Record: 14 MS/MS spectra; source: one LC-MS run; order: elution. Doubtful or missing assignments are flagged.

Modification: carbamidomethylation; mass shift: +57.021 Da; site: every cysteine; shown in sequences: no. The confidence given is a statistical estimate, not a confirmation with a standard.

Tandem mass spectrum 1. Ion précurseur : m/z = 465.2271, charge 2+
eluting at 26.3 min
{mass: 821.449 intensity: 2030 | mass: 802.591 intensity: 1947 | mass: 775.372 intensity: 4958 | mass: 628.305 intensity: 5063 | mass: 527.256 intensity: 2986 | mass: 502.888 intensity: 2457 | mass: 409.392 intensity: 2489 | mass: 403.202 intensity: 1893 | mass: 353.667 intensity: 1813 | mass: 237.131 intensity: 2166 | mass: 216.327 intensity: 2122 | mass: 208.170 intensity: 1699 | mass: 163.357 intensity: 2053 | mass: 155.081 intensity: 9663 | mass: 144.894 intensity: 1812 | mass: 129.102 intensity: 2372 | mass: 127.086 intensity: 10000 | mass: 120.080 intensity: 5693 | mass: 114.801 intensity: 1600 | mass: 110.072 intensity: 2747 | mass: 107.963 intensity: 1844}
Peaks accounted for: 110.07 is Imm-H, 120.08 is Imm-F, 127.09 is a2, 129.10 is y1-H2O, 155.08 is b2, 403.20 is b4, 527.26 is y5, 628.31 is y6, 775.37 is y7
Call: GPFTGEGHK - 0.90

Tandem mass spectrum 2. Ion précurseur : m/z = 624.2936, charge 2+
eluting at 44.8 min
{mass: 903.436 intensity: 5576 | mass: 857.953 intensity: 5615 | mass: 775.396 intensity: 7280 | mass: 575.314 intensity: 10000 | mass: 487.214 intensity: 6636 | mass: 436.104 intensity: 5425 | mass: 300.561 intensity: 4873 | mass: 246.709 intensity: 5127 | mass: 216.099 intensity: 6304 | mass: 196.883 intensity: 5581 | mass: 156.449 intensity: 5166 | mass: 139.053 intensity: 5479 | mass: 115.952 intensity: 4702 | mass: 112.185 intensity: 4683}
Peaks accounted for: 216.10 is b2, 575.31 is y5, 775.40 is y7, 903.44 is y8
Call: TNEQEAVETAR - 0.90

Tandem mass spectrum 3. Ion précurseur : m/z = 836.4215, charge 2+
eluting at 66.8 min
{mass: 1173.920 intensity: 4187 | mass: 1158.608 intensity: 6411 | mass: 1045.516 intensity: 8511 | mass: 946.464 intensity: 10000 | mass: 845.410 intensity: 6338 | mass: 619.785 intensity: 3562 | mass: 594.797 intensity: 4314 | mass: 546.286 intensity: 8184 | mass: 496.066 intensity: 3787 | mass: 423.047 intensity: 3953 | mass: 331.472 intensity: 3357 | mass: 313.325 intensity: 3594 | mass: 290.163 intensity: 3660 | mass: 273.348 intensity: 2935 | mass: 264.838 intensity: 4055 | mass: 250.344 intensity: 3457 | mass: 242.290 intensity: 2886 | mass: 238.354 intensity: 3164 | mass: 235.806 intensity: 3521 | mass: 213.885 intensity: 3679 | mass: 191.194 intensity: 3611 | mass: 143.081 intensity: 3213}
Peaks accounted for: 143.08 is b2, 546.29 is y6, 845.41 is y9, 946.46 is y10, 1045.52 is y11, 1158.61 is y12
Call: AAADGQLVTGQNPGSSAK - 0.90

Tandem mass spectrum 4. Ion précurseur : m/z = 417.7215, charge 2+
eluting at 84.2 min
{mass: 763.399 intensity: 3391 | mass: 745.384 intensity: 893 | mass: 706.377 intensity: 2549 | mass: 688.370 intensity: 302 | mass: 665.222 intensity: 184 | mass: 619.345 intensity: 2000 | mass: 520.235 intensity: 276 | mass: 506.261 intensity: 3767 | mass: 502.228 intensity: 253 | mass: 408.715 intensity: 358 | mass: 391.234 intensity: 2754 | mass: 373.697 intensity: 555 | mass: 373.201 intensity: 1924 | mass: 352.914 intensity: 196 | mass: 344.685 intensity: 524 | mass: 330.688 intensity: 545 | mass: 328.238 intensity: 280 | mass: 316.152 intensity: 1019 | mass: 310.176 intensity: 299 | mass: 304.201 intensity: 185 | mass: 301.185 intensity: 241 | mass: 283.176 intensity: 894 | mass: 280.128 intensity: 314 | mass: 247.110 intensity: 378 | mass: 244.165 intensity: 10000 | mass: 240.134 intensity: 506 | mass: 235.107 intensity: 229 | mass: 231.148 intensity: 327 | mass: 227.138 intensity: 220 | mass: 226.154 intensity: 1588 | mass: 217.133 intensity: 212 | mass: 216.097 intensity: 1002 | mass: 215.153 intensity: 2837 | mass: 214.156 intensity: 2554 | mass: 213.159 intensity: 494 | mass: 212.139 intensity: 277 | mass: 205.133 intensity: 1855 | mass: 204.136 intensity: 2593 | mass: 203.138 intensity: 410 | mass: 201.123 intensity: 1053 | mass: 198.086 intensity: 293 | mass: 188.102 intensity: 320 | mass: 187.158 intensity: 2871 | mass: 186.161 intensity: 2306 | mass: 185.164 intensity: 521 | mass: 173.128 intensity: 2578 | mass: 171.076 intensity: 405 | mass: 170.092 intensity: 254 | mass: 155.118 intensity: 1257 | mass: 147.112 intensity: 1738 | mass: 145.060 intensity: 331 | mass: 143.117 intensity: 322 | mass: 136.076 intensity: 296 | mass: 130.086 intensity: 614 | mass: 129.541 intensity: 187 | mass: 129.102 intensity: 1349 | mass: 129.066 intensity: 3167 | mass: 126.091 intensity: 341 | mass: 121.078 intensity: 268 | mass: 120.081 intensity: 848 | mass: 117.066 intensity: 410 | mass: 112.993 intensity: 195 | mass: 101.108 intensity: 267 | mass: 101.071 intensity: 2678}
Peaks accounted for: 101.07 is a2, 101.11 is Imm-K, 117.07 is internal GS-CO, 120.08 is Imm-F, 129.07 is b2, 129.10 is y1-H2O, 130.09 is y1-NH3, 145.06 is internal GS, 147.11 is y1, 173.13 is internal SL-CO, 188.10 is a3, 198.09 is b3-H2O, 201.12 is internal SL, 216.10 is b3, 226.15 is y2-H2O, 227.14 is y2-NH3, 244.17 is y2, 310.18 is y5++, 316.15 is internal SLD, 344.69 is y6-H2O++, 373.20 is y7-H2O++, 391.23 is y3, 408.72 is parent-H2O++, 506.26 is y4, 619.35 is y5, 688.37 is y6-H2O, 706.38 is y6, 745.38 is y7-H2O, 763.40 is y7
Call: AGSLDFPK - 0.99

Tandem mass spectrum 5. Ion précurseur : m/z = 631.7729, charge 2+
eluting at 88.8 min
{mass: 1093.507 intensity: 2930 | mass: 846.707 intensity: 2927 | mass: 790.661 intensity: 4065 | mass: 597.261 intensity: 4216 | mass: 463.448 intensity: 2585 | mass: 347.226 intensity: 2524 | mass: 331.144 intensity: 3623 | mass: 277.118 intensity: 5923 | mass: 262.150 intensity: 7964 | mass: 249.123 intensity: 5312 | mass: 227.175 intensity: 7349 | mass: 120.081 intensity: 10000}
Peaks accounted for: 120.08 is Imm-F, 249.12 is a2, 262.15 is y2, 277.12 is b2, 597.26 is y5
Call: FEEM(ox)LYGDSR - 0.90

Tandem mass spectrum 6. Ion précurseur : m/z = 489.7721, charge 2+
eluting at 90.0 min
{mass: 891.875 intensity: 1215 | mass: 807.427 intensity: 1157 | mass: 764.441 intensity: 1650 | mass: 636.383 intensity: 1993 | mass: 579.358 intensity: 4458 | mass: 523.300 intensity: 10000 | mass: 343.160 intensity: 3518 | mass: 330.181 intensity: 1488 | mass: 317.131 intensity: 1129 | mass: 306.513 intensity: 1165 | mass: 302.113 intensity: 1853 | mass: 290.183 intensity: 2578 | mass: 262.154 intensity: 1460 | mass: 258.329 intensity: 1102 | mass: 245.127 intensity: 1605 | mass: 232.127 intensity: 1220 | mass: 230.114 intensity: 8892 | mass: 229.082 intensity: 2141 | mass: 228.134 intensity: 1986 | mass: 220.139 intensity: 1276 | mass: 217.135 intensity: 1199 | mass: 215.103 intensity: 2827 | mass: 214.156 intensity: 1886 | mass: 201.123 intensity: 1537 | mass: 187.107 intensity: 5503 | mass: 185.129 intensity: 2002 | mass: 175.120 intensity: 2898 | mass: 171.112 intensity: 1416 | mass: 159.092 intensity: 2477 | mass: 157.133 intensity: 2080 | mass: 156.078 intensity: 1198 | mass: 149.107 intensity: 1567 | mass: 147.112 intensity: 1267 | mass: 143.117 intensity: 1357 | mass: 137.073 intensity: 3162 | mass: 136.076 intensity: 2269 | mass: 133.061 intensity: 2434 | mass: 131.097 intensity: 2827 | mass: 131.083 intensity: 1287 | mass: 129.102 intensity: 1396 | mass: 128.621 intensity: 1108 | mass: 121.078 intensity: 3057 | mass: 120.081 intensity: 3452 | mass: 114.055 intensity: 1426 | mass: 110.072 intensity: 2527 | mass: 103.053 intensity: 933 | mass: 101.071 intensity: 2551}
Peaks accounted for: 101.07 is Imm-Q, 175.12 is y1, 187.11 is a2, 215.10 is b2, 262.15 is y5++, 343.16 is b3, 523.30 is y5, 636.38 is y6, 764.44 is y7
Call: DVQIPPGPR - 0.95

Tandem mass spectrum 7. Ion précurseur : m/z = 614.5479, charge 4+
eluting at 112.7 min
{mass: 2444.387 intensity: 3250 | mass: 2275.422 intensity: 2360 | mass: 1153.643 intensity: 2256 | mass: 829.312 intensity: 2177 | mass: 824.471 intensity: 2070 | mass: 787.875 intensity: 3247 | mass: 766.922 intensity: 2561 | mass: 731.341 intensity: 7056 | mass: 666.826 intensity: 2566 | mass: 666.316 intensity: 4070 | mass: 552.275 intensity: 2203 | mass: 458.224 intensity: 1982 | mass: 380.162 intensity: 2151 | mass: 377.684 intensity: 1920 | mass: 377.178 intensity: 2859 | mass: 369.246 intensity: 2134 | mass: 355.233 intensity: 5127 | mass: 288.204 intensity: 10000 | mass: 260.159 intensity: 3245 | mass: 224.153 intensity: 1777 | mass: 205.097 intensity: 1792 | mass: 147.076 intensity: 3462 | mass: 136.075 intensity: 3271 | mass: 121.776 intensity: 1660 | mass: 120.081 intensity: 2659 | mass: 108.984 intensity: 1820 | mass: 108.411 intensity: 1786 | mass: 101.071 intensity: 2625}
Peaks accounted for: 101.07 is Imm-Q, 288.20 is y2, 377.18 is b7++, 458.22 is internal SQLE, 552.28 is b5, 666.32 is b6, 666.83 is y11++, 731.34 is y12++, 787.88 is y13++
Call: HLSDVNSQLEGERDTEELDLR - 0.90

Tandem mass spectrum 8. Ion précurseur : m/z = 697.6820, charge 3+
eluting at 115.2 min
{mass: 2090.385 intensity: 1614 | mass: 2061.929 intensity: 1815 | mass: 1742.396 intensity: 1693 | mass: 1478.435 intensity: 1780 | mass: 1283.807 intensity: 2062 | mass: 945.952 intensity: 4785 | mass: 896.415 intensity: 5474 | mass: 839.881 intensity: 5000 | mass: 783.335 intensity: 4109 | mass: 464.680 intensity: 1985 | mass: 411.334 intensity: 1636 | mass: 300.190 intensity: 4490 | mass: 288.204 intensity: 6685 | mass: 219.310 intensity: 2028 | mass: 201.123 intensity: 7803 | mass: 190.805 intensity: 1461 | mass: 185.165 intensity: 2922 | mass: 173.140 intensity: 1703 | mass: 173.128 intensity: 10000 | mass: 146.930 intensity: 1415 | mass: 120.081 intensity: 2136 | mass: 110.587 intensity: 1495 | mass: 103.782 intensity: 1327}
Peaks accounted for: 173.13 is a2, 201.12 is b2, 288.20 is y2, 300.19 is b3, 783.34 is y13++, 839.88 is y14++, 896.42 is y15++, 945.95 is y16++
Call: SIVILGDKDKEDMDEDLR - 0.90

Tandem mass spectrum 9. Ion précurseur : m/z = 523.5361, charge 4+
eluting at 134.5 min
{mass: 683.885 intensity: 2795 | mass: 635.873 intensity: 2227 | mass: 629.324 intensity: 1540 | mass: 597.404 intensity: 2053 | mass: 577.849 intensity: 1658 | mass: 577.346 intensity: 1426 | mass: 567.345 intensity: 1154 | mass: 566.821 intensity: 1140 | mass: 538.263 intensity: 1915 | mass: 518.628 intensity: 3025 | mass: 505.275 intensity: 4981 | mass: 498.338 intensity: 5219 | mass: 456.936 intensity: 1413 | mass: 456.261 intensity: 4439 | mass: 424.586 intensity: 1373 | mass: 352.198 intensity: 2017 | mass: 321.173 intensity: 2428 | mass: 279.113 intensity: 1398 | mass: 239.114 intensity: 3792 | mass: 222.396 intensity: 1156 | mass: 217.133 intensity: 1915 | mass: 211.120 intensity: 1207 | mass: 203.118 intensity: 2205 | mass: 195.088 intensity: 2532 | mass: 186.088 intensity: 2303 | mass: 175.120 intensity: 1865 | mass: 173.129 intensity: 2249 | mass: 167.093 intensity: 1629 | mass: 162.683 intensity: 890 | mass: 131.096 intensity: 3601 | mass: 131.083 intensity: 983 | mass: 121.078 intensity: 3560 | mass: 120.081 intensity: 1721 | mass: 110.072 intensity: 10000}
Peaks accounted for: 110.07 is Imm-H, 175.12 is y1, 203.12 is b4-H2O++, 211.12 is a2, 239.11 is b2, 352.20 is b3, 498.34 is y4, 518.63 is y13+++, 538.26 is b5, 567.35 is y10++, 597.40 is y5, 635.87 is y11++
Call: THLADPWHNTIAHVIIPR - 0.45; else THLADPWHNTIAHVLIPR - 0.45
The I/L forms fit the peaks equally well.

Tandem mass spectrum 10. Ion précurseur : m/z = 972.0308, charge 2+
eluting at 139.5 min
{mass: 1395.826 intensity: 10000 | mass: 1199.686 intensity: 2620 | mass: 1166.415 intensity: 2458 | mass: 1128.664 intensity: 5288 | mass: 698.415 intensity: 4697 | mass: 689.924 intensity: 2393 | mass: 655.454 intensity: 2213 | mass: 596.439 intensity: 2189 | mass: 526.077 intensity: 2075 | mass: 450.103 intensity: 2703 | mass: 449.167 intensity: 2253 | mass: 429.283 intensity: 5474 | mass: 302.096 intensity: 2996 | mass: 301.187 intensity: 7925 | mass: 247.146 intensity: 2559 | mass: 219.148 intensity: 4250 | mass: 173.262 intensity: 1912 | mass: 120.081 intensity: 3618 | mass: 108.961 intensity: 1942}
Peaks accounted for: 120.08 is Imm-F, 219.15 is a2, 247.15 is b2, 301.19 is y3, 302.10 is internal DDA, 429.28 is y4, 655.45 is y6, 698.42 is y14++, 1128.66 is y11, 1199.69 is y12, 1395.83 is y14
Call: FVDDAPVAGLDSTIIKPGK - 0.90

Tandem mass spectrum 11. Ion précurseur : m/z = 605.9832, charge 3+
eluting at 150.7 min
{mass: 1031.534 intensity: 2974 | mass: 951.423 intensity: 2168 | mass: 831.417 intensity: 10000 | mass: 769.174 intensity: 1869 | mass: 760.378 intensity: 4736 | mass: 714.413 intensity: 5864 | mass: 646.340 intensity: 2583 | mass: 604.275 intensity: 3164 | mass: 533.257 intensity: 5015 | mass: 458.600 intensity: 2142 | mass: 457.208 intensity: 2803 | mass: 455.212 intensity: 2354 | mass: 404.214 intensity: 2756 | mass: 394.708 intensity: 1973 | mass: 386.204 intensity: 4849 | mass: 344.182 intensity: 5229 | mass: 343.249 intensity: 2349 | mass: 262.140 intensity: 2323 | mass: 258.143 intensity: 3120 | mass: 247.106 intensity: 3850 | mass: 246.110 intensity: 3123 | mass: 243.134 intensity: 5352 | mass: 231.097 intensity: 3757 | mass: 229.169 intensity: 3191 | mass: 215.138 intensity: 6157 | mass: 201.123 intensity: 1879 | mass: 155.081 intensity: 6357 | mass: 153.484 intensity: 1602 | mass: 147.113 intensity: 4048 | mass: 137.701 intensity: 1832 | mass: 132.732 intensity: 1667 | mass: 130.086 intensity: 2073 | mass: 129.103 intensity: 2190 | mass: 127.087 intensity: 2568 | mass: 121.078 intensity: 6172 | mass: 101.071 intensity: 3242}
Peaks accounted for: 101.07 is Imm-Q, 129.10 is y1-H2O, 130.09 is y1-NH3, 147.11 is y1, 201.12 is internal SL, 215.14 is a2, 231.10 is internal ET, 243.13 is b2, 258.14 is y2-NH3, 344.18 is b3, 386.20 is y3-H2O, 404.21 is y3, 455.21 is b4-H2O, 533.26 is y4, 646.34 is y5, 760.38 is y6, 831.42 is y7, 1031.53 is y9
Call: IETELAQSLANLEEQK - 0.99

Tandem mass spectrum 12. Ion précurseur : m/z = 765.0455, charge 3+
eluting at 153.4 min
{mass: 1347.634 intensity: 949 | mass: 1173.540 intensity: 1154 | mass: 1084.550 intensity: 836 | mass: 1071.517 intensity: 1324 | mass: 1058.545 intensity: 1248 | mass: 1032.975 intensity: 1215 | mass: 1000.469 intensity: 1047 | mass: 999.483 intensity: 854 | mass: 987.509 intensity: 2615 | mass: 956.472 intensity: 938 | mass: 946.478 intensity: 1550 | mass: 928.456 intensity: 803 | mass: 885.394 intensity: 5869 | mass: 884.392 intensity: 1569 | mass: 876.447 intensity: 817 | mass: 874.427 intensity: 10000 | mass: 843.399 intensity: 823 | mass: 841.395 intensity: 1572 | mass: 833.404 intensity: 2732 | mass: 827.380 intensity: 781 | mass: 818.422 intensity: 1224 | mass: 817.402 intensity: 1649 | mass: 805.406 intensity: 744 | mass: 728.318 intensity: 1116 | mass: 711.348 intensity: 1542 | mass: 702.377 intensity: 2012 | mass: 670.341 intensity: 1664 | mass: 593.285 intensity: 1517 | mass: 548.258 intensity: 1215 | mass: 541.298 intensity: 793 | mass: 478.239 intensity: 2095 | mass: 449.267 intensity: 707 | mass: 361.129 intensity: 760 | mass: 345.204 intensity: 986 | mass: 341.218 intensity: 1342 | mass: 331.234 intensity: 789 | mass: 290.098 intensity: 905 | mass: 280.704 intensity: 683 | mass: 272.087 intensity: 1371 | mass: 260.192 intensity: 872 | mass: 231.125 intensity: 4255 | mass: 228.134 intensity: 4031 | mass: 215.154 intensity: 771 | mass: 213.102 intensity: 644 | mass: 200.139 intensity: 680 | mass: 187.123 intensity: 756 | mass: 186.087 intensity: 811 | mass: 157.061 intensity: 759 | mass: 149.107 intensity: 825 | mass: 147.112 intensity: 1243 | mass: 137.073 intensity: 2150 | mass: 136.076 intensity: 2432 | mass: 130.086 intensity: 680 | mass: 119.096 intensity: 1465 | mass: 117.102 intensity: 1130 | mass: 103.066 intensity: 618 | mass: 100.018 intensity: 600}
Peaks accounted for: 130.09 is y1-NH3, 136.08 is Imm-Y, 147.11 is y1, 186.09 is internal AN, 200.14 is a2, 228.13 is b2, 272.09 is internal SSD-H2O, 290.10 is internal SSD, 331.23 is y3, 341.22 is b3, 541.30 is b5, 670.34 is b6, 702.38 is y7, 805.41 is a7, 817.40 is y8, 833.40 is b7, 874.43 is y9, 946.48 is b8, 987.51 is y10, 1058.55 is y11, 1347.63 is y14
Call: VQLAEEYLSSDALGDANADAIK - 0.99

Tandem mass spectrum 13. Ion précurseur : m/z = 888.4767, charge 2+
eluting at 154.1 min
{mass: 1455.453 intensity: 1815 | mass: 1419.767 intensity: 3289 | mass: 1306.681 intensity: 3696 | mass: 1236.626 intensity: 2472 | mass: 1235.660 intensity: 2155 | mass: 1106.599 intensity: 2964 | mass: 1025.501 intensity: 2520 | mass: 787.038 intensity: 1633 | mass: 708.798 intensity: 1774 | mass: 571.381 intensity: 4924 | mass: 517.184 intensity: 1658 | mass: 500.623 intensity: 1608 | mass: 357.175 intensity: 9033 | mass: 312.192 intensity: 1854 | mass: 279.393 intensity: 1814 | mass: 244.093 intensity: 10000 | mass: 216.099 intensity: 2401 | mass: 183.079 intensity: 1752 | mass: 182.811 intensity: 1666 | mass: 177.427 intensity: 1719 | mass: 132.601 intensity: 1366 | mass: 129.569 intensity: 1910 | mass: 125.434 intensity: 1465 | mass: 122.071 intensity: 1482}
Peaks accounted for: 216.10 is a2, 244.09 is b2, 312.19 is internal PTI, 357.18 is b3, 571.38 is y5, 1106.60 is y10, 1235.66 is y11, 1306.68 is y12, 1419.77 is y13
Call: NEILAESEFATPTIIK - 0.90

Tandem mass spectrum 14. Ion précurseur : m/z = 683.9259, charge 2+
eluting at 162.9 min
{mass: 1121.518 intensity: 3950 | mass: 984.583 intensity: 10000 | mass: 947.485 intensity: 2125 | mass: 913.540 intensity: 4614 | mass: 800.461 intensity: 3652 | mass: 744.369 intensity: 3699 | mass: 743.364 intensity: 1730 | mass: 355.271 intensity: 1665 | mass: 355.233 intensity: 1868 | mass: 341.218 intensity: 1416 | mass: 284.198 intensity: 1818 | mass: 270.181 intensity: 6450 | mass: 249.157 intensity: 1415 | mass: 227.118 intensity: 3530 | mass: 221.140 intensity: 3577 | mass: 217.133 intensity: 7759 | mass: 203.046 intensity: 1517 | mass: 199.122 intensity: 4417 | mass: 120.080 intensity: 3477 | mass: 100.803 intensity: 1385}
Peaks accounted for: 270.18 is b3, 284.20 is internal GLI, 355.23 is internal GLIA, 800.46 is y7, 913.54 is y8, 984.58 is y9
Call: VGLIAINDGIILR - 0.90

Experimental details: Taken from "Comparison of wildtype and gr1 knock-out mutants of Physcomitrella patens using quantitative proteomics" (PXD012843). Source organism: Physcomitrium patens. The study asks how loss of the plastid/mitochondrial glutathione reductase GR1 affects the moss proteome and redox balance. Wild-type background (redox sensor line) and gr1 knockout protonema were metabolically labelled with 15N and mixed, under low light or after 1 h of high light, with one label swap per light condition. Sample conditions: material: protonema; treatment: low light; mixed genotypes: wild type background (plastid roGFP2 sensor line) and gr1 knockout. The proteins were cleaved with trypsin. Data were collected with HCD fragmentation on Q Exactive.